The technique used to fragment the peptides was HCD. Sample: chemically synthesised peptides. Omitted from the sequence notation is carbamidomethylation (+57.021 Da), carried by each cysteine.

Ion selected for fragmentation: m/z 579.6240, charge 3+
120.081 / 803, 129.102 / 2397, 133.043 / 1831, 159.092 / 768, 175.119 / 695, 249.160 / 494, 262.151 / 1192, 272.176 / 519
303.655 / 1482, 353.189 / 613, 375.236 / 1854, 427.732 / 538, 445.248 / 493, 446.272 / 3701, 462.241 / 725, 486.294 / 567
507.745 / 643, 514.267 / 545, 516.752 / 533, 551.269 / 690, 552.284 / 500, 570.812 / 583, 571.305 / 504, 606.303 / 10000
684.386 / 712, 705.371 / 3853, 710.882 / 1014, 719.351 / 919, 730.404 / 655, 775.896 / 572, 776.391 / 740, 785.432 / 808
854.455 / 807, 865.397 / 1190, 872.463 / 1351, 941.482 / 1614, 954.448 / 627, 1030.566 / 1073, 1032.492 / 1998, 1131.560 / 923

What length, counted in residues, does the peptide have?
It contains 14 residues.

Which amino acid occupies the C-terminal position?
Arginine (R)

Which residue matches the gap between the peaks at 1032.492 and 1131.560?
Gap 99.068: valine (V), residue mass 99.068.

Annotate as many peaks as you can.
ion	m/z
y1	175.119
y2	262.151
y3	375.236
y4	446.272
y5	606.303
y5²⁺	303.655
y6	705.371
y6²⁺	353.189
y7	865.397
y12²⁺	719.351
y13²⁺	775.896
b5	684.386
b6	785.432
b7	872.463
b8	1032.492
b8²⁺	516.752
b9	1131.560
b7-H2O	854.455
b7-H2O²⁺	427.732
b8-H2O²⁺	507.745
a2	272.176
imm. C(cam)	133.043
imm. W	159.092
y13²⁺ 13C	776.391

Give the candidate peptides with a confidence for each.
WIRIDTSCVCALSR (confidence 99%)

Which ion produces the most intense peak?
That's y5 at m/z 606.303, in other words the last 5 residues (CALSR), charge 1+.

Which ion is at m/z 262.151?
What appears at m/z 262.151 is y2, namely the last 2 residues (SR), charge 1+.

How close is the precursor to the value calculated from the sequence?
Theoretical m/z 579.6239; mass error +0.2 ppm.